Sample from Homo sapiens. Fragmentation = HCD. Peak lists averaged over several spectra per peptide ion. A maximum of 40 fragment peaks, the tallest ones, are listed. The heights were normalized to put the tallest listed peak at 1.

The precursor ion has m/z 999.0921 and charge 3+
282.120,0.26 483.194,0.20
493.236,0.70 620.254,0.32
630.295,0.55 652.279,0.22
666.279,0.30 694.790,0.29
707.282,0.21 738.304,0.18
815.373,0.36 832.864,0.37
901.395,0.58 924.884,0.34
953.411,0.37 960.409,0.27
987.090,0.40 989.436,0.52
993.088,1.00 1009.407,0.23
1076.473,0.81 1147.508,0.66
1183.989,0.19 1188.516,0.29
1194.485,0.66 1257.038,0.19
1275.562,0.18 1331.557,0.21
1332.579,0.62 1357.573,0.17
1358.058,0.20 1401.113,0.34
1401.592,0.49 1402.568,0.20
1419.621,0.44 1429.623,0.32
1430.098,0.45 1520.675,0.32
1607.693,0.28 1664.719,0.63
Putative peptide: HGSGSGHSSSQGQHGSTSGQASSSGQHGSSSR (99%)
Modified residues: none | Elemental formula: C112H175N47O51 | Monoisotopic mass: 2994.2545 Da | Intensity explained: 90% | Residues the ladder does not order: G4-G6, S9-Q11, G12-Q13, G25-Q26, G28-R32
Labelled peaks:
- 493.236: y5+
- 630.295: y6+
- 815.373: y8+
- 989.436: y10+
- 1076.473: y11+
- 1147.508: y12+
- 1275.562: y13+
- 1332.579: y14+
- 1419.621: y15+
- 1520.675: y16+
- 1607.693: y17+
- 1664.719: y18+
- 832.864: y18++
- 901.395: y19++
- 1188.516: y25++
- 1257.038: y26++
- 1357.573: y29++
- 1401.113: y30++
- 1429.623: y31++
- 953.411: y31+++
- 282.120: b3+
- 483.194: b6+
- 620.254: b7+
- 707.282: b8+
- 1009.407: b11+
- 1194.485: b13+
- 1331.557: b14+
- 666.279: b14++
- 694.790: b15++
- 738.304: b16++
- 924.884: b20++
- 960.409: b21++
- 1401.592: y15-H2O+
- 993.088: prec-H2O+++
- 1358.058: y29++ 13C